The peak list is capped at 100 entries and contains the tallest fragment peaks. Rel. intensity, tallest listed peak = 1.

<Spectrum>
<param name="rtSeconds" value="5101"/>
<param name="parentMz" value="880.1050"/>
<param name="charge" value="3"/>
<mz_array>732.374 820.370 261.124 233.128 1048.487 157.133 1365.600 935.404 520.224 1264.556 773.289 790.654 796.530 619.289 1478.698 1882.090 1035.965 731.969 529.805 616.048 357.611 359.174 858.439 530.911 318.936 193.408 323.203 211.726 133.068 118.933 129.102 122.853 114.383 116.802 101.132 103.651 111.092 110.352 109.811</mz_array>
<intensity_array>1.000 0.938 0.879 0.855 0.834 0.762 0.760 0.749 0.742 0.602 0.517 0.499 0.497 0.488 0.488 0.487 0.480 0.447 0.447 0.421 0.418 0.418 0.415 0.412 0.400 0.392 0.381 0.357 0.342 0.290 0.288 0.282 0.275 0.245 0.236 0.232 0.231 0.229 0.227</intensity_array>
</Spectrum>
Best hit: AIPYMQVILMLTTDLDGEDEKDK
Conf.: 0.90
Also possible: none in contention
Mass error: +0.5 ppm
Source protein: E3 ubiquitin-protein ligase UBR4 (UBR4, Q5T4S7)
Residues: 2996-3018
Organism: Homo sapiens
Order not shown by the fragments: A1-M10, T13-D14, G17-K23
Annotated peaks:
ion	m/z
internal PYMQVI	732.37
y7	820.37
y9	1048.49
a2	157.13
y12	1365.60
y8	935.40
internal PYMQ	520.22
y11	1264.56
y13	1478.70
internal MQV	359.17
y1-18	129.10

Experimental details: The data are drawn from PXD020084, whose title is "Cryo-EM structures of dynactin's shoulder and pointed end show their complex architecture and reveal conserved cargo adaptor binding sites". Species of origin: Homo sapiens. Recorded for this sample: run type: fraction series; material: purified dynactin complex from brain; treatment: BS3 crosslinking; dose: 1.5 mM BS3; time: 2 hours crosslinking at 4 °C; extract: peptide size exclusion crosslink enrichment; fraction: SEC fraction 10. enzyme=trypsin. Acquired on Orbitrap Fusion Lumos.